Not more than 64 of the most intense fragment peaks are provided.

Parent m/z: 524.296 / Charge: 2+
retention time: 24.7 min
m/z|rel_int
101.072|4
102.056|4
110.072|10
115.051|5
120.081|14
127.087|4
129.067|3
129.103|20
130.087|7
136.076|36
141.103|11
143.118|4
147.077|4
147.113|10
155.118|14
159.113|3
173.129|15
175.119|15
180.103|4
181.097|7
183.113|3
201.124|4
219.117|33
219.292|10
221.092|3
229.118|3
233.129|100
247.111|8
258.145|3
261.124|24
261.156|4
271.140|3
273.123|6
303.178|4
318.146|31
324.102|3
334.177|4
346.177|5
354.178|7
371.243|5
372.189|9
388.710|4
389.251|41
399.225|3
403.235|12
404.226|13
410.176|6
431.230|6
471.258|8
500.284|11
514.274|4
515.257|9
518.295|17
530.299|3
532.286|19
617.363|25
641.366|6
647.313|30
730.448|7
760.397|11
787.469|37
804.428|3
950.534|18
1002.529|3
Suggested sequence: PYGIVEK(+114.04)K
Chance of being right: 99%
Modifications: a diglycine remnant of ubiquitin on K7
Formula: C48H78N12O14
Calculated monoisotopic mass: 1046.5760 Da
Backbone bonds with an ion: 7 of 7
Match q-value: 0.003
Order taken from the database: none
Interpreted peaks:
- E immonium, 102.056
- y(1)-H2O, 129.103
- y(1)-NH3, 130.087
- Y immonium, 136.076
- y(1), 147.113
- int. VE-CO, 201.124
- int. YG, 221.092
- int. VE, 229.118
- a(2), 233.129
- b(2), 261.124
- b(3), 318.146
- int. YGI, 334.177
- int. EK(+114.04)-H2O, 354.178
- y(2)-H2O, 371.243
- int. EK(+114.04), 372.189
- y(2), 389.251
- int. GIVE, 399.225
- a(4), 403.235
- b(4), 431.230
- int. VEK(+114.04), 471.258
- y(3)-H2O, 500.284
- y(3), 518.295
- b(5), 530.299
- y(4), 617.363
- y(5), 730.448
- y(6), 787.469
- y(7), 950.534

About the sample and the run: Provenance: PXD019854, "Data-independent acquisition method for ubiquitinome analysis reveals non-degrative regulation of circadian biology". Source species: Homo sapiens. Conditions of this sample: strain: U2OS; material: cells; treatment: MG132 (proteasome inhibitor); dose: 10 µM; time: 4 h; medium: DMEM with 10% fetal bovine serum; extract: diGly (K-ε-GG) antibody enrichment; fraction: pool P2. The digesting enzyme was trypsin. Instrument: Q Exactive (fragmentation by HCD).